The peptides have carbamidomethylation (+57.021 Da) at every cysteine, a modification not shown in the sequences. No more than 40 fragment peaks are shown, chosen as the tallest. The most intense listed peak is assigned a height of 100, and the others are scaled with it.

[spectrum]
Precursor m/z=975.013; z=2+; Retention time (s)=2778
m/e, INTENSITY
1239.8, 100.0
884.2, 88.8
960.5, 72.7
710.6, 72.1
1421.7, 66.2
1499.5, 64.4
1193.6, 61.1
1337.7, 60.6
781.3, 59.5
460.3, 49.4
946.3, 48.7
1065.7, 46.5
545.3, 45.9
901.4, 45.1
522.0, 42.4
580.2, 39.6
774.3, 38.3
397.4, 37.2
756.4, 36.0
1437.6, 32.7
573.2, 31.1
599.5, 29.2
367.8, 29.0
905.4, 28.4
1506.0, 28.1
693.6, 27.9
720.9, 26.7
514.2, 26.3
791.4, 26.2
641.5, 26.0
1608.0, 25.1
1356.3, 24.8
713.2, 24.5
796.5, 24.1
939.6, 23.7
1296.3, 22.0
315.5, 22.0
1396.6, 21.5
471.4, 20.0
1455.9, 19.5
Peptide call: NAGTALLDKVGGAAGPLYGGF [90%]
Formula: C88H137N23O27 | Precursor neutral mass: 1948.011 Da | Order not shown by the fragments: N1-L6, V10-A13, G15-F21
Peak assignments: 641.5 b7+ | 710.6 y7+ | 756.4 b8+ | 781.3 y8+ | 1065.7 y12+ | 1193.6 y13+ | 1239.8 b14+ | 1421.7 y15+

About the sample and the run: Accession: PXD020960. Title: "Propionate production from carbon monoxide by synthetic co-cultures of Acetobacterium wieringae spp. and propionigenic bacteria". Species listed for the study: Acetobacterium wieringae and Anaerotignum neopropionicum DSM 3847. Sample conditions: strain: Acetobacterium wieringae strain JM + Anaerotignum neopropionicum DSM 3847; material: cell pellet; treatment: carbon monoxide with 20 mM acetate; medium: basal medium with 1 mM formate, 0.1 g/L yeast extract, 20 mM acetate, CO/N2/CO2 (50:30:20) headspace; time: day 15; extract: SDS lysate, in-gel trypsin digest; fraction: gel slice 3. Digestion protease: trypsin. The spectra come from LTQ Orbitrap, and fragmentation was by CID. Expect fragment mass errors of up to 0.5 m/z.